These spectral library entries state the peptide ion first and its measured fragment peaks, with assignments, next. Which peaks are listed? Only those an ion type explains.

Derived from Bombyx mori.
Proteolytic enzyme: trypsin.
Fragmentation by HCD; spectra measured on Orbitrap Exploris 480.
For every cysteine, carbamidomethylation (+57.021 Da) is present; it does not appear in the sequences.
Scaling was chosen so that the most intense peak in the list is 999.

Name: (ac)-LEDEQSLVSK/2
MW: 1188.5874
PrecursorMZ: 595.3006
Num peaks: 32
128.107 999 a1
129.103 86 y1-H2O
130.087 50 y1-NH3
147.113 100 y1
201.124 24 int. SL
216.097 19 int. QS
216.135 34 y2-H2O
234.146 220 y2
240.098 18 int. EQ-H2O
245.077 44 int. ED
257.150 190 a2
258.109 19 int. EQ
267.135 46 b2-H2O
285.144 61 b2
311.173 17 int. QSL-H2O
329.182 20 int. QSL
333.214 111 y3
373.135 43 int. DEQ
400.172 71 b3
446.299 41 y4
460.168 57 int. DEQS
529.215 27 b4
533.331 79 y5
644.366 34 y6-NH3
657.274 18 b5
661.392 51 y6
726.295 33 b6-H2O
744.310 20 b6
790.432 63 y7
888.435 21 y8-NH3
905.460 217 y8
1034.499 97 y9
Match probability: 85%